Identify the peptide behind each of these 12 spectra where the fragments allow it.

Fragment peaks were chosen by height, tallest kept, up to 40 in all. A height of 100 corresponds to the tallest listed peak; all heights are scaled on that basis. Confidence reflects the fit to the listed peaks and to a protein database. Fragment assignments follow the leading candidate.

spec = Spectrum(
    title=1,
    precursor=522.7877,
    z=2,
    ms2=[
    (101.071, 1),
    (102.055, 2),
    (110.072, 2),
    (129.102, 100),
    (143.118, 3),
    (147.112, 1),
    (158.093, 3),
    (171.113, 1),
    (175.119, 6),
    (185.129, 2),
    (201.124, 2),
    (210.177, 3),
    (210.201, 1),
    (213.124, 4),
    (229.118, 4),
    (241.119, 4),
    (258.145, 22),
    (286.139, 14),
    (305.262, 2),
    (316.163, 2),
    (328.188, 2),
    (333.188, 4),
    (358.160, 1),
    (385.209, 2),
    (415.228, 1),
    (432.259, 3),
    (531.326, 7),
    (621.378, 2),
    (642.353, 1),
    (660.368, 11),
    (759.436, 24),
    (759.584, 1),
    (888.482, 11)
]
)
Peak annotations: y1 +R (175.119) | y3 +GT (333.188) | y4 +V (432.259) | y5 +V (531.326) | y6 +E (660.368) | y7 +V (759.436) | y8 +E (888.482) | b2 +[Carbamidomethyl]-VE (286.139) | b3 +V (385.209) | y1-NH3 (158.093) | y3-NH3 (316.163) | y4-NH3 (415.228) | y6-H2O (642.353) | a1 (129.102) | a2 (258.145) | internal EV-CO (201.124) | internal EV (229.118) | internal VEV (328.188) | internal EVE (358.160) | imm. E (102.055)
Possible peptides:
  [Carbamidomethyl]-VEVEVVGTR | probable
Error: -0.3 ppm
Observed mass: 1043.561 Da

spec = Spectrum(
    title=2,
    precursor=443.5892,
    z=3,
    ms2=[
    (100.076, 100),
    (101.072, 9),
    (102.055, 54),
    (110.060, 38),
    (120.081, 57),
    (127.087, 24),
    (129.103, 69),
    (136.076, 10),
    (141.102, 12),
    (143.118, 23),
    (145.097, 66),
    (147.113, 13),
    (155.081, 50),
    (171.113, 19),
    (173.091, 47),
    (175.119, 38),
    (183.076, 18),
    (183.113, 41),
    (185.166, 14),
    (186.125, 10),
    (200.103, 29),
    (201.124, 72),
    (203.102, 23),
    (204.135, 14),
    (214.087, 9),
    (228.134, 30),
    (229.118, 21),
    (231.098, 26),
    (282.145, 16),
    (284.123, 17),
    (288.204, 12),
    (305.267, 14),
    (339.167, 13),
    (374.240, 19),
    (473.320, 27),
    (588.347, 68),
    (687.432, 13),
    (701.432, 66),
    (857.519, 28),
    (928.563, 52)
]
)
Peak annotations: y1 +R (175.119) | y2 +I (288.204) | y3 +K[Carbamidomethyl] (473.320) | y4 +D (588.347) | y5 +I (701.432) | y7 +GV (857.519) | y8 +A (928.563) | b2 +AT (173.091) | b2-H2O (155.081) | b3-H2O (284.123) | a2 (145.097) | internal VAG (228.134) | imm. E (102.055)
Possible peptides:
  ATEVAGVIDK[Carbamidomethyl]IR | likely
Observed mass: 1327.746 Da

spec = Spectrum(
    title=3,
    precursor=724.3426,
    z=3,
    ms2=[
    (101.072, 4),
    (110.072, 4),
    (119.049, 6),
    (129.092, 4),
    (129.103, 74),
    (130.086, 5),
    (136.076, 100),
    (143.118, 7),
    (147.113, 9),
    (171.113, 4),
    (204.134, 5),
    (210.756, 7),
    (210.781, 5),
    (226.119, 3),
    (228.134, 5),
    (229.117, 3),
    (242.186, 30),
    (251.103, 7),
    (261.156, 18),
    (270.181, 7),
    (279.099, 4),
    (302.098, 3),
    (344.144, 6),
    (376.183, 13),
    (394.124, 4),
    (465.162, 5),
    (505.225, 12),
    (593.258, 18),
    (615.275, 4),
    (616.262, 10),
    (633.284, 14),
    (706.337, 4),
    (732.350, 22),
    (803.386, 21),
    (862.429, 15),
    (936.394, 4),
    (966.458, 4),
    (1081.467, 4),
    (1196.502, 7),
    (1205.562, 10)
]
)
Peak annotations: y1 +K (147.113) | y2 +G (204.134) | y3 +G (261.156) | y4 +D (376.183) | y5 +E (505.225) | y6 +Q (633.284) | y7 +V (732.350) | y8 +A (803.386) | y9 +Y (966.458) | y10 +D (1081.467) | y11 +D (1196.502) | b2 +[Carbamidomethyl]-VL (270.181) | b7 (862.429) | b10 +IDD (1205.562) | y1-NH3 (130.086) | y6-H2O (615.275) | y6-NH3 (616.262) | a1 (129.103) | a2 (242.186) | internal AV-CO (143.118) | internal AV (171.113) | internal VQ (228.134) | internal ID (229.117) | internal DY-CO (251.103) | internal DY (279.099) | internal DEG (302.098) | internal IDD (344.144) | internal DDY (394.124) | internal DEGY (465.162) | imm. Q (101.072) | imm. Y (136.076)
Possible peptides:
  [Carbamidomethyl]-VLKDEGYIDDYAVQEDGGK | likely
Observed mass: 2170.006 Da

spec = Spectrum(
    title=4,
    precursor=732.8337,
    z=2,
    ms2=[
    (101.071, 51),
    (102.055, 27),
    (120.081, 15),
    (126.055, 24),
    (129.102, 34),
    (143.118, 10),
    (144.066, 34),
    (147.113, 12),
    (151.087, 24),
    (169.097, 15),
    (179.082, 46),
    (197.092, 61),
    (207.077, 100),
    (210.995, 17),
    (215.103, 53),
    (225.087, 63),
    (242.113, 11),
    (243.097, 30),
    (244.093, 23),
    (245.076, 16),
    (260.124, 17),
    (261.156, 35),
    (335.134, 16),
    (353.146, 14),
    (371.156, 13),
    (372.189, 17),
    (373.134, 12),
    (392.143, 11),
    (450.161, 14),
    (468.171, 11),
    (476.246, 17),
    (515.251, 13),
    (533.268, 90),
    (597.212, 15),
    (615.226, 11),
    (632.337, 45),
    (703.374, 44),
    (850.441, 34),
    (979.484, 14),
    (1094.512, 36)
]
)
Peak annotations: y1 +K (147.113) | y2 +N (261.156) | y4 +SQ (476.246) | y5 +G (533.268) | y6 +V (632.337) | y7 +A (703.374) | y8 +F (850.441) | y9 +E (979.484) | y10 +D (1094.512) | b2 +[Acetyl]-EA (243.097) | b3 +Q (371.156) | b5 +DE (615.226) | y1-H2O (129.102) | y3-NH3 (372.189) | b2-H2O (225.087) | b3-H2O (353.146) | b4-H2O (468.171) | b5-H2O (597.212) | a1 (144.066) | a2 (215.103) | internal QD (244.093) | internal DE (245.076) | internal QDE (373.134) | internal DEF (392.143) | imm. Q (101.071) | imm. E (102.055) | imm. F (120.081)
Possible peptides:
  [Acetyl]-EAQDEFAVGSQNK | possible
Observed mass: 1463.653 Da

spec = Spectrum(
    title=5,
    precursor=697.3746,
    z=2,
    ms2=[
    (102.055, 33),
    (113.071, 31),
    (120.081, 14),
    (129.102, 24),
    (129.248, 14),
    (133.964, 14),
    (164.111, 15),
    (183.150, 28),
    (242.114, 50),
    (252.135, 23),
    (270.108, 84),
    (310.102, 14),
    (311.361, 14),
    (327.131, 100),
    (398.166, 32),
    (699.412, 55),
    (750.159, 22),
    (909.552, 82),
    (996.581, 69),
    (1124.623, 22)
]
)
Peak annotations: y7 (699.412) | y9 +PI (909.552) | y10 +S (996.581) | y12 +GA (1124.623) | b2 +[Delta:H(2)C(2)]-NE (270.108) | b3 +G (327.131) | b4 +A (398.166) | b3-NH3 (310.102) | a1 (113.071) | a2 (242.114) | imm. E (102.055)
Possible peptides:
  [Delta:H(2)C(2)]-NEGASPIPVTGLGR | unlikely
Observed mass: 1392.735 Da

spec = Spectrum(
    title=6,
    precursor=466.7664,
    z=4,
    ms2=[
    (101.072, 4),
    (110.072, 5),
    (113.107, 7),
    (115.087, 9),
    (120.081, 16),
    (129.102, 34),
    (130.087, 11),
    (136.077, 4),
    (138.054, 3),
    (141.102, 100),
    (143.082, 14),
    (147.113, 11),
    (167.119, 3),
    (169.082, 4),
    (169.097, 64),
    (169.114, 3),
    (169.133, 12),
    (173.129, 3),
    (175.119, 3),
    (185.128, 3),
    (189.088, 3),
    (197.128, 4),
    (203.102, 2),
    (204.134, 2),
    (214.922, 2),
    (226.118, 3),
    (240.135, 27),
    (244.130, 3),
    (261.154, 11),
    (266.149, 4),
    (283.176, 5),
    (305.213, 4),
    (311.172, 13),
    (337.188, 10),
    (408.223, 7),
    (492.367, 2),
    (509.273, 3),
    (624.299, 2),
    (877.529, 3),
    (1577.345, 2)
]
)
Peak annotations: y1 +K (147.113) | y2 +N (261.154) | y4 +TF (509.273) | y5 +D (624.299) | b2 +[Delta:H(2)C(2)]-AA (169.097) | b3 +P (266.149) | b4 +A (337.188) | b5 +A (408.223) | y1-H2O (129.102) | y1-NH3 (130.087) | y2-NH3 (244.130) | a2 (141.102) | internal AA-CO (115.087) | internal AA (143.082) | internal PV-CO (169.133) | internal PV (197.128) | internal APA (240.135) | internal APAA (311.172) | imm. F (120.081)
Possible peptides:
  [Delta:H(2)C(2)]-AAPAAAPVARPLKDTFNK | unlikely
Observed mass: 1863.036 Da

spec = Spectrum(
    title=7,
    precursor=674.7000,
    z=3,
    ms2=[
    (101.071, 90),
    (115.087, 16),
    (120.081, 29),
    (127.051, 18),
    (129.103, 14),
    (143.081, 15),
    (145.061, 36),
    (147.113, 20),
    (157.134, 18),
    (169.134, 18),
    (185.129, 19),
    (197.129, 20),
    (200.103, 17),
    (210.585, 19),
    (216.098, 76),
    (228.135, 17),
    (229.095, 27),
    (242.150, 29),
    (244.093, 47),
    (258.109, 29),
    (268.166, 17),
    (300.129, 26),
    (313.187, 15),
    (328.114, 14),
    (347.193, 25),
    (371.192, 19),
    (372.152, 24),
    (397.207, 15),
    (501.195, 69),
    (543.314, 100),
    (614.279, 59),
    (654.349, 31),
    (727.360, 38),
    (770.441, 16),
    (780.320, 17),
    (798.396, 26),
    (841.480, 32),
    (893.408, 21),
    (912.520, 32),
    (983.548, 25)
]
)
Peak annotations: y1 +K (147.113) | y3 +AE (347.193) | y5 +PV (543.314) | y7 +VQ (770.441) | y8 +A (841.480) | y9 +A (912.520) | y10 +A (983.548) | b2 +[Carbamidomethyl]-DA (244.093) | b3 +Q (372.152) | b4 +E (501.195) | b5 +L (614.279) | b6 +L (727.360) | b7 +A (798.396) | y1-H2O (129.103) | y6-NH3 (654.349) | a1 (145.061) | a2 (216.098) | internal AA-CO (115.087) | internal AA (143.081) | internal LA-CO (157.134) | internal PV-CO (169.134) | internal LA (185.129) | internal PV (197.129) | internal AQ (200.103) | internal VQ (228.135) | internal IQ (242.150) | internal QE (258.109) | internal PVA (268.166) | internal AIQ (313.187) | internal QEL (371.192) | internal PVAE (397.207) | imm. Q (101.071)
Possible peptides:
  [Carbamidomethyl]-DAQELLAIQAAAVQPVAEK | likely
Observed mass: 2021.078 Da

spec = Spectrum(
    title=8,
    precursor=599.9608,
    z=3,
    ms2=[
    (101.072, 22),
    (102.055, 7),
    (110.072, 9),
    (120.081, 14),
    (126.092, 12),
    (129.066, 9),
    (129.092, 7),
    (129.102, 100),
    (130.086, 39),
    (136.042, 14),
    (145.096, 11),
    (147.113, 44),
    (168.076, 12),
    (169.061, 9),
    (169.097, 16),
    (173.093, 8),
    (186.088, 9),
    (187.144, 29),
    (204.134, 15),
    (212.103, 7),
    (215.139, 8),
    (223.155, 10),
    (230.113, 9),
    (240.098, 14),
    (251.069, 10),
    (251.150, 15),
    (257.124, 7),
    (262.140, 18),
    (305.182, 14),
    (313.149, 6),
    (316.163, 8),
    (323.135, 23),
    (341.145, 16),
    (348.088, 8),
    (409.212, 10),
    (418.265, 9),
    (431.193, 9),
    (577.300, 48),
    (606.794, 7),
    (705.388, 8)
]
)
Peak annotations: y1 +K (147.113) | y2 +D (262.140) | y3 +F (409.212) | y5 +PA (577.300) | y6 +K (705.388) | y11^2 (606.794) | b2 +QG (186.088) | b3 +A (257.124) | y1-H2O (129.102) | y1-NH3 (130.086) | b2-H2O (168.076) | b2-NH3 (169.061) | b3-NH3 (240.098) | b4-NH3 (341.145) | a1 (101.072) | internal GA (129.066) | internal AT-CO (145.096) | internal PA (169.097) | internal AT (173.093) | internal TL-CO (187.144) | internal GAT-H2O (212.103) | internal TL (215.139) | internal GAT (230.113) | internal SM[Dioxidation] (251.069) | internal PAFD (431.193) | imm. F (120.081)
Possible peptides:
  QGATLDSM[Dioxidation]SGLKPAFDK | probable
Error: -0.5 ppm
Observed mass: 1796.861 Da

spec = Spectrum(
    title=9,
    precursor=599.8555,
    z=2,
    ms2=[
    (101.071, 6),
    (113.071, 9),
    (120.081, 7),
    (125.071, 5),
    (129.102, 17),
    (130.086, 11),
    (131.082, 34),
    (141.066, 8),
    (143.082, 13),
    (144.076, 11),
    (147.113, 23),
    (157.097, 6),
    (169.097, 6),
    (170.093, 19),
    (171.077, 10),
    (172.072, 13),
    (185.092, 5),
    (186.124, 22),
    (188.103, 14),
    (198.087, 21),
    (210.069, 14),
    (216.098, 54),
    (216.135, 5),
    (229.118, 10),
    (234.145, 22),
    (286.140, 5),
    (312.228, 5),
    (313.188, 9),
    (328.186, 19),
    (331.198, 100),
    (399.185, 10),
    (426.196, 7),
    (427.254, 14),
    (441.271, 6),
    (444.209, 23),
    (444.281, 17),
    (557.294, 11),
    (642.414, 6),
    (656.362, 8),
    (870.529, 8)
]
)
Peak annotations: y1 +K (147.113) | y2 +S (234.145) | y3 +P (331.198) | y4 +I (444.281) | y6 +VV (642.414) | y8 +DL (870.529) | b2 +[Carbamidomethyl]-TG (216.098) | b4 +LD (444.209) | b5 +L (557.294) | b6 +V (656.362) | y1-H2O (129.102) | y1-NH3 (130.086) | y2-H2O (216.135) | y3-H2O (313.188) | y4-NH3 (427.254) | b2-H2O (198.087) | b4-H2O (426.196) | a1 (131.082) | a2 (188.103) | internal PS-CO (157.097) | internal PS (185.092) | internal LD (229.118) | internal GLD (286.140) | internal LVV (312.228) | internal DLV (328.186) | internal LDLV (441.271)
Possible peptides:
  [Carbamidomethyl]-TGLDLVVIPSK | likely
Observed mass: 1197.696 Da

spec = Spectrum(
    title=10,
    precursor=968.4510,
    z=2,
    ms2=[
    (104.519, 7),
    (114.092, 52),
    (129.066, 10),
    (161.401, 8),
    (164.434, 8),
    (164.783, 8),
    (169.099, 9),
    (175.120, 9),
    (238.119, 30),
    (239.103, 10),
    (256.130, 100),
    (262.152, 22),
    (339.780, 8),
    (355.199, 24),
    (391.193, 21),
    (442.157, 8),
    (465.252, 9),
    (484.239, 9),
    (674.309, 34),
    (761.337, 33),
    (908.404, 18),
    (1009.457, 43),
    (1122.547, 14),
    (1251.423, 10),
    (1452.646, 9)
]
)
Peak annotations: y1 +R (175.120) | y2 +S (262.152) | y3 +E (391.193) | y6 +PAD (674.309) | y7 +S (761.337) | y8 +F (908.404) | y9 +T (1009.457) | y10 +L (1122.547) | y13 +NDT (1452.646) | b2 +[Acetyl]-VN (256.130) | b3 +V (355.199) | b4 +E (484.239) | b2-H2O (238.119) | b2-NH3 (239.103) | a1 (114.092) | internal PA (169.099)
Possible peptides:
  [Acetyl]-VNVENDTLTFSPADESR | likely
Observed mass: 1934.887 Da

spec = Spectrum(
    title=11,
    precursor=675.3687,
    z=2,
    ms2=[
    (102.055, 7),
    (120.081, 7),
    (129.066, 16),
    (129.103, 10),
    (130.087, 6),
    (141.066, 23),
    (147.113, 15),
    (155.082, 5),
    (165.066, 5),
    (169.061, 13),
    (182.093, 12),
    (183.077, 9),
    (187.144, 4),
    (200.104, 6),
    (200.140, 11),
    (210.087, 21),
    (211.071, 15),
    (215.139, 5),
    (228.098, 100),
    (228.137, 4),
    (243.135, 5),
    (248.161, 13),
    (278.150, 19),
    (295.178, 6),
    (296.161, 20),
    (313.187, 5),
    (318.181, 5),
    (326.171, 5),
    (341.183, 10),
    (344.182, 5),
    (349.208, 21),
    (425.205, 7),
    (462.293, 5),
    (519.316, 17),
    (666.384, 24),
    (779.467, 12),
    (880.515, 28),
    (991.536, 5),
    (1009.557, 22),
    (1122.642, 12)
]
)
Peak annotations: y1 +K (147.113) | y2 +T (248.161) | y3 +T (349.208) | y4 +L (462.293) | y5 +G (519.316) | y6 +F (666.384) | y7 +L (779.467) | y8 +T (880.515) | y9 +E (1009.557) | y10 +L (1122.642) | b2 +[Acetyl]-AN (228.098) | b3 +L (341.183) | y1-H2O (129.103) | y1-NH3 (130.087) | b2-H2O (210.087) | b2-NH3 (211.071) | a2 (200.104) | a3 (313.187) | internal TL-CO (187.144) | internal TL (215.139) | internal LE (243.135) | internal LFG (318.181) | internal LET-H2O (326.171) | internal LET (344.182) | imm. E (102.055) | imm. F (120.081)
Possible peptides:
  [Acetyl]-ANLETLFGLTTK | likely
Observed mass: 1348.723 Da

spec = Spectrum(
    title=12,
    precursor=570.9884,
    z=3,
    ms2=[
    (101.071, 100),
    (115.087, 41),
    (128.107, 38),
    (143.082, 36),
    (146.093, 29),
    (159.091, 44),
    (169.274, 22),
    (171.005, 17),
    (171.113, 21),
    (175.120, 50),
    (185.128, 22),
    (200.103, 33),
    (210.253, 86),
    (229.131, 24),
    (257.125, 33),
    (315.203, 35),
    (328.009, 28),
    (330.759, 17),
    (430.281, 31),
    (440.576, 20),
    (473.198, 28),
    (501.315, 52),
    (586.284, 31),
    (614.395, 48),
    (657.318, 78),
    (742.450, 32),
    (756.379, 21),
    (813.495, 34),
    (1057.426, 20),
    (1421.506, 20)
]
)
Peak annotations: y1 +R (175.120) | y4 +AIA (430.281) | y5 +A (501.315) | y6 +L (614.395) | y7 +Q (742.450) | y8 +A (813.495) | b2 +[Carbamidomethyl]-AQ (257.125) | b4 +SE (473.198) | b5 +L (586.284) | b6 +A (657.318) | b7 +V (756.379) | a1 (101.071) | a2 (229.131) | internal AA-CO (115.087) | internal AA (143.082) | internal AV (171.113) | internal LA (185.128) | internal AQ (200.103)
Possible peptides:
  [Carbamidomethyl]-AQSELAVAAAQLAAIAR | likely
Observed mass: 1709.943 Da

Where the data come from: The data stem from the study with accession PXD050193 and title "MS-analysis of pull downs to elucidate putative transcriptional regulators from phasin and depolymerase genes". The sample was taken from Cupriavidus necator H16. Proteins were subjected to digestion with trypsin. The spectra were recorded on Q Exactive HF. Fragments with a clear isotope pattern were recalculated as singly charged ions.